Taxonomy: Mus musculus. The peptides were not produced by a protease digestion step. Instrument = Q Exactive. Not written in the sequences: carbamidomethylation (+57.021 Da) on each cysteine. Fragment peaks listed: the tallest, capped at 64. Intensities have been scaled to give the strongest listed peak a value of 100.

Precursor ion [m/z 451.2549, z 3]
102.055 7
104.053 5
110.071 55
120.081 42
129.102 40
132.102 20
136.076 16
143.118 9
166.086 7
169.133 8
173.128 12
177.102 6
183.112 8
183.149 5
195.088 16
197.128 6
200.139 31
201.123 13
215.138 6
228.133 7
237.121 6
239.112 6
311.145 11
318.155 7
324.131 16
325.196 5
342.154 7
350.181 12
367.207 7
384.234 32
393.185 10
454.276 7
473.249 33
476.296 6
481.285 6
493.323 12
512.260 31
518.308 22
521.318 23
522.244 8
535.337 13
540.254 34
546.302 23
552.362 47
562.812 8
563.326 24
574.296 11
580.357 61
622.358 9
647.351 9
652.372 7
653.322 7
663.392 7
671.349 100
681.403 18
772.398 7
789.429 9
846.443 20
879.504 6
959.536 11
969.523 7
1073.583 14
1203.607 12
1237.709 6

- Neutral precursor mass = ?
  Computed: 1350.743 Da. Method: (m/z − 1.00728) × 3.

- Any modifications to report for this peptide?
  Modifications to report: none.

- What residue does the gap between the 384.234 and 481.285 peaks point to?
  A residue mass of 97.053, that of proline (P), matches the observed gap of 97.051.

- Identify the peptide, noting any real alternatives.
  NLRPVTPTHGFL (high, 99%)

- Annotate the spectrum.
  110.071 = Imm-H | 120.081 = Imm-F | 132.102 = y1 | 169.133 = int PV-CO | 173.128 = int VT-CO | 183.112 = int VT-H2O | 195.088 = int HG | 197.128 = int PV | 200.139 = a2 | 201.123 = int VT | 228.133 = b2 | 239.112 = int TH | 342.154 = int HGF | 367.207 = b3-NH3 | 384.234 = b3 | 393.185 = int PTHG | 454.276 = int RPVT | 473.249 = y4 | 481.285 = b4 | 540.254 = int PTHGF | 552.362 = a5 | 562.812 = y10^2+ | 563.326 = b5-NH3 | 574.296 = y5 | 580.357 = b5 | 663.392 = b6-H2O | 671.349 = y6 | 681.403 = b6 | 772.398 = y7 | 879.504 = b8 | 1073.583 = b10 | 1237.709 = y11

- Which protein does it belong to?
  Synemin (Synm, Q70IV5), residues 425 to 436.

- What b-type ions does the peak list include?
  b2, b3, b4, b5, b6, b8 and b10.

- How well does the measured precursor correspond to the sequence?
  Expected m/z 451.2542; deviation +1.5 ppm.